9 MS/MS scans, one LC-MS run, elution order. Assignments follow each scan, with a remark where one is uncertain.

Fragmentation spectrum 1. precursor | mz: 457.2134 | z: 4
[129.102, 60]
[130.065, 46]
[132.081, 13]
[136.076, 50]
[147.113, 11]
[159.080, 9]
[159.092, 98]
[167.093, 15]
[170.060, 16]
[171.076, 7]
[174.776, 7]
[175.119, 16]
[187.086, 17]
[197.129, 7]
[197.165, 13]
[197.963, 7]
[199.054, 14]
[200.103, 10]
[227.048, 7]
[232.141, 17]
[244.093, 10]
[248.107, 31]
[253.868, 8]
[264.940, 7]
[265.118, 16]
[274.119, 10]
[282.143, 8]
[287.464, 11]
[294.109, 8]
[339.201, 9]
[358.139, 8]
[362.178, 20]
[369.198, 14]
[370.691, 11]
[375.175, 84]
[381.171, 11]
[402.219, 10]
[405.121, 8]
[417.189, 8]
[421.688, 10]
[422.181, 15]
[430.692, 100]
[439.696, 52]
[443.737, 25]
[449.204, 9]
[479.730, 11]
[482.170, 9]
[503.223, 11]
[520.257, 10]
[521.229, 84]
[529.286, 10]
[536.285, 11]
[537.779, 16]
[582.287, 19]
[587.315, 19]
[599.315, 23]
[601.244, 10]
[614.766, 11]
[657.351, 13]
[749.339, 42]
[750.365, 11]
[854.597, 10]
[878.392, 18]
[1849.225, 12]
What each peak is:
y1+ +R 175.119
y2+ +G 232.141
y3+ +H 369.198
y4++ +H(+57.02) 282.143
y6+ +GE 749.339
y6++ 375.175
y7+ +E 878.392
y7++ 439.696
y8++ +Y 521.229
b5+ 599.315
y7-H2O++ 430.692
b3-H2O+ 339.201
b5-NH3+ 582.287
DQ internal 244.093
imm Y 136.076
imm W 159.092
Top hit: KIDQNWYEGEH(+57.02)HGR, probability 0.70
Precursor neutral mass: 1824.824 Da

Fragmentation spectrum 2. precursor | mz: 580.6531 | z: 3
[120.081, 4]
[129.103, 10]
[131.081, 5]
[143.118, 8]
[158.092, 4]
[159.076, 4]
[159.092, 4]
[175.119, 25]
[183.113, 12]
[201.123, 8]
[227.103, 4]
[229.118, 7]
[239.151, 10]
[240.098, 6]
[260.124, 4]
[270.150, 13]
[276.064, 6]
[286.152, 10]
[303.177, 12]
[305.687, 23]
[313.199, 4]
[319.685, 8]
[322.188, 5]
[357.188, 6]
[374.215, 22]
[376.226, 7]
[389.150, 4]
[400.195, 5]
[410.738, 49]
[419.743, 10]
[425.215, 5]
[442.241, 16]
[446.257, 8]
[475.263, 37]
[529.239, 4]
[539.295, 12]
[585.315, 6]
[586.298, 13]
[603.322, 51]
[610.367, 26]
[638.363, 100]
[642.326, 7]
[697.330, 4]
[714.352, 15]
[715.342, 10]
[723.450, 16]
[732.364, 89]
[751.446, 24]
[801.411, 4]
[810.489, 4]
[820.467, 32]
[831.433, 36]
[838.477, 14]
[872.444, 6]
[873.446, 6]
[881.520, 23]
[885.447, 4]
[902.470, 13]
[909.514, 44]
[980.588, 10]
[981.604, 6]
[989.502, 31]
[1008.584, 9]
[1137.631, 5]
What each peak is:
y1+ +R 175.119
y2+ +Q 303.177
y3+ +A 374.215
y4+ +T 475.263
y5+ +Q 603.322
y6+ +E 732.364
y7+ +V 831.433
y8+ +A 902.470
y9+ +S 989.502
b2+ +(+57.02)-VR 313.199
b3+ +E 442.241
b4+ +P 539.295
b4++ 270.150
b5+ +V 638.363
b5++ 319.685
b6+ +I 751.446
b6++ 376.226
b7+ +S 838.477
b7++ 419.743
b8+ +A 909.514
b9+ +V 1008.584
b10+ +E 1137.631
y1-NH3+ 158.092
y2-NH3+ 286.152
y3-NH3+ 357.188
y5-H2O+ 585.315
y5-NH3+ 586.298
y6-H2O+ 714.352
y6-NH3+ 715.342
y8-NH3+ 885.447
b3-NH3+ 425.215
b7-H2O+ 820.467
b7-H2O++ 410.738
b8-H2O++ 446.257
a1+ 129.103
a5+ 610.367
a6+ 723.450
a7+ 810.489
a8+ 881.520
a9+ 980.588
SA-CO internal 131.081
SA internal 159.076
IS-H2O internal 183.113
IS internal 201.123
EP internal 227.103
VE internal 229.118
Top hit: (+57.02)-VREPVISAVEQTAQR, probability 0.75
Precursor neutral mass: 1738.937 Da

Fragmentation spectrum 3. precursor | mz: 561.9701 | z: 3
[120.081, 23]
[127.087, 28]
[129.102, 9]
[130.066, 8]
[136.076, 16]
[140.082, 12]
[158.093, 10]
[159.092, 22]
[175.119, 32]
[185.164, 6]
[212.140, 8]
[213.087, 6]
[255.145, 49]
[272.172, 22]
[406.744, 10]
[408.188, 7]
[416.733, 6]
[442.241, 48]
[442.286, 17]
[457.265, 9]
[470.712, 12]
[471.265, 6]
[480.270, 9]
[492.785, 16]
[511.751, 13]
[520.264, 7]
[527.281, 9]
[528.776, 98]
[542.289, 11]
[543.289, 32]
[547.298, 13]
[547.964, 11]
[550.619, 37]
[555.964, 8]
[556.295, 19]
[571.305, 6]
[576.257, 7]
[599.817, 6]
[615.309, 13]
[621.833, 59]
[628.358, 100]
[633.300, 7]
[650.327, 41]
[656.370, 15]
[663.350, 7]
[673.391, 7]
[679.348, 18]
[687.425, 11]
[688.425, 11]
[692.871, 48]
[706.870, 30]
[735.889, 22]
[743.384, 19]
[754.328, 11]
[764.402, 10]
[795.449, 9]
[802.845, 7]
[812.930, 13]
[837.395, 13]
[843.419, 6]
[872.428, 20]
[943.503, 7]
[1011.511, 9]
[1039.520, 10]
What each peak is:
y1+ +R 175.119
y2+ +P 272.172
y5+ +WGL 628.358
y6+ +D 743.384
y7+ +E 872.428
y9++ +LR 571.305
y10++ +T 621.833
y11++ +D 679.348
y12++ +L 735.889
b3+ +(+57.02)-RLD 442.241
b4+ +T 543.289
b5+ +L 656.370
b6++ +R 406.744
b7++ +E 471.265
b8++ +D 528.776
b10++ +WG 650.327
b11++ +L 706.870
y1-NH3+ 158.093
y2-NH3+ 255.145
y8-NH3+ 1011.511
b6-NH3+ 795.449
b8-NH3+ 1039.520
b8-NH3++ 520.264
precursor-H2O+++ 555.964
precursor-NH3+++ 556.295
imm W 159.092
Top hit: (+57.02)-RLDTLREDWGLPR, probability 0.70
Precursor neutral mass: 1682.888 Da

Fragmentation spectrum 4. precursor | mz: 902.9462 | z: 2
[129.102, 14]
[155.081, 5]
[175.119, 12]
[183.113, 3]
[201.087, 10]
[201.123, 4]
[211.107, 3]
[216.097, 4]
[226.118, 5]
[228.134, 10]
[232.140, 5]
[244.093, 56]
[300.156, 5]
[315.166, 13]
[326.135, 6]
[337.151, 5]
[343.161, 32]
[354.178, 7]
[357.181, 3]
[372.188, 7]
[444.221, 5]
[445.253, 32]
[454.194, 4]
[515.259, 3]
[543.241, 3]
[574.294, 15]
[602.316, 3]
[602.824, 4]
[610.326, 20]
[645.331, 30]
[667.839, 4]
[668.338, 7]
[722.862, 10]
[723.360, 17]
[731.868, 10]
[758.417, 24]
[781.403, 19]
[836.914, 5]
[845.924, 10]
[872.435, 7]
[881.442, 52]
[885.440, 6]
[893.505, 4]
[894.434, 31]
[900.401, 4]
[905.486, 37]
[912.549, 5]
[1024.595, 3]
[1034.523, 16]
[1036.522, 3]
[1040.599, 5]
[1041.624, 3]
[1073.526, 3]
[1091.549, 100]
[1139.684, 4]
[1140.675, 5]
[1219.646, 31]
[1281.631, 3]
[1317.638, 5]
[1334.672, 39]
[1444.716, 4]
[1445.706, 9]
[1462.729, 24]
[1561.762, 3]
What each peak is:
y1+ +R 175.119
y5+ 445.253
y6+ +E 574.294
y7+ +A 645.331
y8+ +L 758.417
y9+ +F 905.486
y10+ +E 1034.523
y11+ +G 1091.549
y12+ +K 1219.646
y12++ 610.326
y13+ +D 1334.672
y13++ 667.839
y14+ +Q 1462.729
y14++ 731.868
y15++ +V 781.403
y16++ +E 845.924
b2+ +(+43.01)-AE 244.093
b3+ +V 343.161
b8+ 900.401
y13-NH3+ 1317.638
y14-H2O+ 1444.716
y14-NH3+ 1445.706
y14-H2O++ 722.862
y14-NH3++ 723.360
y16-H2O++ 836.914
b4-NH3+ 454.194
a2+ 216.097
a3+ 315.166
precursor-NH3++ 894.434
AE internal 201.087
VQ internal 228.134
QDK internal 372.188
y13++ iso1 668.338
Top hit: (+43.01)-AEVQDKGEFLAEGGGVR, probability 0.85
Matched intensity: 77%
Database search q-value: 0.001
Precursor neutral mass: 1803.878 Da

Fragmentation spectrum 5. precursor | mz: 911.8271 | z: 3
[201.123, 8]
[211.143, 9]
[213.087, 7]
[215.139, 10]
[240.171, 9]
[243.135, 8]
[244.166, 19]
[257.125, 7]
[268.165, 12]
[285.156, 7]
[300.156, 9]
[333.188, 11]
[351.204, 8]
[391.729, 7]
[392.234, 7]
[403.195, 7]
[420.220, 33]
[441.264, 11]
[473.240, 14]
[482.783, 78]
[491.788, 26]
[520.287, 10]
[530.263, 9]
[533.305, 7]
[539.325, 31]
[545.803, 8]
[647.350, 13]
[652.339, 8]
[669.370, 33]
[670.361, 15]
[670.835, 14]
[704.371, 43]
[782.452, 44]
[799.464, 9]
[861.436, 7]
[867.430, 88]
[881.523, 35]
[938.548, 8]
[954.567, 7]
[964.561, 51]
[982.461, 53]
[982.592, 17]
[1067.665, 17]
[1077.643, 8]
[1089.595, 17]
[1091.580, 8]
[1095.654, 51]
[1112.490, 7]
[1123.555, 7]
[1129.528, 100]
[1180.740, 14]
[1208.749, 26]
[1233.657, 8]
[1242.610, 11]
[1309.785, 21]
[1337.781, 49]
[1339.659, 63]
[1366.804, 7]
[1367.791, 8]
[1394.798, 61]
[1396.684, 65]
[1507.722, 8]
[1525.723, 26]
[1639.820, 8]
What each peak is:
y3+ +GTR 333.188
y4+ +S 420.220
y5+ +I 533.305
y6+ +N 647.350
y7+ +G 704.371
y8+ +Y 867.430
y9+ +D 982.461
y10+ +F 1129.528
y11+ +I 1242.610
y12+ +P 1339.659
y13+ +G 1396.684
y14+ +E 1525.723
b2+ +(+57.02)-IN 285.156
b5+ +RID 669.370
b6+ +I 782.452
b6++ 391.729
b7+ +V 881.523
b8++ +T 491.788
b9+ +L 1095.654
b10+ +L 1208.749
b11+ +E 1337.781
b12+ +G 1394.798
y4-NH3+ 403.195
y10-NH3+ 1112.490
y14-H2O+ 1507.722
b5-NH3+ 652.339
b8-H2O+ 964.561
b8-H2O++ 482.783
b9-H2O+ 1077.643
b9-H2O++ 539.325
a9+ 1067.665
a10+ 1180.740
a11+ 1309.785
a12+ 1366.804
VT internal 201.123
PI internal 211.143
TL internal 215.139
LE internal 243.135
GPI internal 268.165
LEG internal 300.156
PIFD internal 473.240
Top hit: (+57.02)-INRIDIVTLLEGPIFDYGNISGTR, probability 0.70
Precursor neutral mass: 2732.459 Da

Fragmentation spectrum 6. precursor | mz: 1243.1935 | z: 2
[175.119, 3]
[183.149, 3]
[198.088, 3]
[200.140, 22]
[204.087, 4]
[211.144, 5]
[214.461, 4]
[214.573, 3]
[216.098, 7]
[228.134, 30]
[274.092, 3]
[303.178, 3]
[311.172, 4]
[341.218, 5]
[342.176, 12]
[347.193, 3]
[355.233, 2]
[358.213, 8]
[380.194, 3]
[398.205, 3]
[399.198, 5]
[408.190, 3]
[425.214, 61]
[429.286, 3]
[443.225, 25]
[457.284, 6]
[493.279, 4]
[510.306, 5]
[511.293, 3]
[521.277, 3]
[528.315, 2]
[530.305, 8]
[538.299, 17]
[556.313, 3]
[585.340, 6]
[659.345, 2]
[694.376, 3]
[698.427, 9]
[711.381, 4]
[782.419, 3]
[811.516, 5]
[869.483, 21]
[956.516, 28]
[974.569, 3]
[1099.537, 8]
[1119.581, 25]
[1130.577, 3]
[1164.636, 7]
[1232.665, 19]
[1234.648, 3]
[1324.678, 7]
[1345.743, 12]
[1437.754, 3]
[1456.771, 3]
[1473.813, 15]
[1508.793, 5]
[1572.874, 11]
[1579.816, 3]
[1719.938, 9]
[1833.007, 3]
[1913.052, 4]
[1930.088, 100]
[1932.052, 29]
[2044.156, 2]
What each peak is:
y1+ +R 175.119
y2+ +Q 303.178
y4+ +NI 530.305
y5+ +E 659.345
y7+ +PI 869.483
y8+ +S 956.516
y9+ +Y 1119.581
y10+ +L 1232.665
y11+ +L 1345.743
y12+ +Q 1473.813
y13+ +V 1572.874
y14+ +F 1719.938
y16+ +PL 1930.088
b2+ +(+57.02)-GL 228.134
b3+ +N 342.176
b4+ +T 443.225
b5+ +I 556.313
y12-NH3+ 1456.771
y16-NH3+ 1913.052
b4-H2O+ 425.214
b5-H2O+ 538.299
a2+ 200.140
a5+ 528.315
IP-CO internal 183.149
NT-H2O internal 198.088
IP internal 211.144
NT internal 216.098
VQL internal 341.218
QLL internal 355.233
PLF internal 358.213
PLFV internal 457.284
PLFVQ internal 585.340
PLFVQL internal 698.427
Top hit: (+57.02)-GLNTIPLFVQLLYSPIENIQR, probability 0.75
Precursor neutral mass: 2484.372 Da

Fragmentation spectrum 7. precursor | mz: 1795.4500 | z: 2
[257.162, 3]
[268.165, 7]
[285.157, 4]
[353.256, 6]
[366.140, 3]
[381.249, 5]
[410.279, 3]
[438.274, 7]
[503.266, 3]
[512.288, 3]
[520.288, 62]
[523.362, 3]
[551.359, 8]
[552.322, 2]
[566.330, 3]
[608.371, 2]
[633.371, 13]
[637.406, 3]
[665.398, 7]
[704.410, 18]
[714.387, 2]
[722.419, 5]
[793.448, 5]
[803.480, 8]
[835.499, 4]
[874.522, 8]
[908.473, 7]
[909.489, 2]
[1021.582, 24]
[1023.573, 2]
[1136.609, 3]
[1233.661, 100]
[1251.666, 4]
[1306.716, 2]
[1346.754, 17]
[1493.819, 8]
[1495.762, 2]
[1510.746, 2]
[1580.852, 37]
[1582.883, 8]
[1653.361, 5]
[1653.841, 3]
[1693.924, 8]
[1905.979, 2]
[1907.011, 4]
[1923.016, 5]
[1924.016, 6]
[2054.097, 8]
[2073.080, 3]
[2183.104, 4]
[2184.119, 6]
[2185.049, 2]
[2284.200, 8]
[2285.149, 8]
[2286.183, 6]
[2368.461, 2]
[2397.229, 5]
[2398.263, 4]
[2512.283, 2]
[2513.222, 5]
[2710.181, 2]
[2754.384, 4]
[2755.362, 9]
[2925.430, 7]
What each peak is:
y4+ 520.288
y5+ +I 633.371
y6+ +A 704.410
y7+ +V 803.480
y8+ +A 874.522
y9+ +F 1021.582
y10+ +D 1136.609
y11+ +P 1233.661
y12+ +I 1346.754
y13+ +F 1493.819
y14+ +S 1580.852
y15+ +I 1693.924
y17+ +QT 1923.016
y18+ +M 2054.097
y19+ +E 2183.104
y20+ +T 2284.200
y21+ +I 2397.229
y22+ +D 2512.283
y25+ +GN(+0.98)A 2755.362
y27+ +GI 2925.430
y31++ 1653.361
b4+ 285.157
b7+ +PIG 552.322
b8+ +I 665.398
b9+ +G 722.419
b10+ +I 835.499
b15+ 1306.716
y4-NH3+ 503.266
a4+ 257.162
a8+ 637.406
AVP internal 268.165
AVPI internal 381.249
PIGIG internal 438.274
PIGIGI internal 551.359
y17+ iso1 1924.016
y19+ iso1 2184.119
Top hit: GGAVPIGIGIGN(+0.98)ADITEMQTISFIPDFAVAIPTFR, probability 0.65 / GGAVPIGIGIGNADITEMQTISFIPDFAVAIPTFR as its M+1 isotope, probability 0.25
Deamidation and a 13C precursor both add about 1 Da.
Precursor neutral mass: 3588.885 Da

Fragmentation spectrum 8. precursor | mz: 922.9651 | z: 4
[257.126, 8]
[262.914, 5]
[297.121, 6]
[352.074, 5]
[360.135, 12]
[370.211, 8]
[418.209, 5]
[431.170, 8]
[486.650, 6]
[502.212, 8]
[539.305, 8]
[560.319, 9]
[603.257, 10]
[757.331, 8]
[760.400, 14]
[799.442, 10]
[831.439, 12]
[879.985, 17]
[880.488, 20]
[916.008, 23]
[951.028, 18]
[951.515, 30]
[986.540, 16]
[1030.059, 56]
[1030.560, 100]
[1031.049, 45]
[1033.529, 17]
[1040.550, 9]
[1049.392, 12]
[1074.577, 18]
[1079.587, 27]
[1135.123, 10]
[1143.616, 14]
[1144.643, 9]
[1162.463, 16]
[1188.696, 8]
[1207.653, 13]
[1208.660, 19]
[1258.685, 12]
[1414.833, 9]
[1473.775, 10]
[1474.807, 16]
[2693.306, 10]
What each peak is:
y4+ 539.305
y7+ +DLL 880.488
y8+ +H(+57.02) 1074.577
y10+ +AL 1258.685
y12+ +SQ 1473.775
y15++ +SVV 879.985
y17++ +AA 951.028
y18++ +A 986.540
y19++ +S 1030.059
y20++ +V 1079.587
y21++ +Q 1143.616
y22++ +Q 1207.653
b3+ +AC(+57.02)Q 360.135
b4+ +A 431.170
b5+ +A 502.212
b6+ +T 603.257
b10+ 1049.392
b11+ +L 1162.463
y21-NH3++ 1135.123
QQ internal 257.126
LQQ internal 370.211
y19++ iso1 1030.560
Top hit: AC(+57.02)QAATDDSELLQQVSAAASVVSQALH(+57.02)DLLQHVR, probability 0.90
Matched intensity: 60%
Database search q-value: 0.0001
Precursor neutral mass: 3687.831 Da

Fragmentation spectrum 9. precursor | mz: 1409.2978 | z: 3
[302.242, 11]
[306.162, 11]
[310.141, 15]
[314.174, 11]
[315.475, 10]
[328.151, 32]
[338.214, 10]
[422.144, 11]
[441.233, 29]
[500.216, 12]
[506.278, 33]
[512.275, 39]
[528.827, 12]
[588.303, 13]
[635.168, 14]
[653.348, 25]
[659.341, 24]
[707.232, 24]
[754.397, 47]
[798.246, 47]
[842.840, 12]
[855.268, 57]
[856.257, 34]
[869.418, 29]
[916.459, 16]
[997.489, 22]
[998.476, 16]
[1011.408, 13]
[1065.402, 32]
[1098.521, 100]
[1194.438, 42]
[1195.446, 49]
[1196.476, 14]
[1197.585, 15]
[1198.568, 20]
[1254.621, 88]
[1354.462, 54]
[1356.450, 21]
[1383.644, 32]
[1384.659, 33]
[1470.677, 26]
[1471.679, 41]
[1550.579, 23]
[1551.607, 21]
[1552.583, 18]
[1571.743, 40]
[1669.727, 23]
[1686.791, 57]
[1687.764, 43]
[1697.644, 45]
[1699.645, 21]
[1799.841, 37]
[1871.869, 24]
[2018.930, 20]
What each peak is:
y2+ +MR 306.162
y4+ +SL 506.278
y5+ +F 653.348
y6+ +T 754.397
y7+ +D 869.418
y8+ +Q 997.489
y9+ +T 1098.521
y10+ +V 1197.585
y11+ +G 1254.621
y12+ +E 1383.644
y13+ +S 1470.677
y14+ +T 1571.743
y15+ +D 1686.791
y16+ +L 1799.841
b4+ 635.168
b5+ +Y 798.246
b6+ +G 855.268
b8+ +PL 1065.402
b9+ +E 1194.438
b10+ +C(+57.02) 1354.462
b12+ +PV 1550.579
b13+ +F 1697.644
y15-NH3+ 1669.727
PTE-H2O internal 310.141
ELA internal 314.174
PTE internal 328.151
PTEL internal 441.233
PLEC(+57.02) internal 500.216
PTELA internal 512.275
PTELAF internal 659.341
b9+ iso1 1195.446
y12+ iso1 1384.659
y13+ iso1 1471.679
Top hit: (+57.02)-C(+57.02)PC(+57.02)C(+57.02)YGPLEC(+57.02)PVFPTELAFALDTSEGVTQDTFSLMR, probability 0.60
Precursor neutral mass: 4224.872 Da

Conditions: Taxonomy: Sus scrofa domesticus. Recorded for this sample: material: decellularized heart extracellular matrix hydrogel. enzyme=trypsin. Fragmentation by HCD; spectra measured on Q Exactive HF.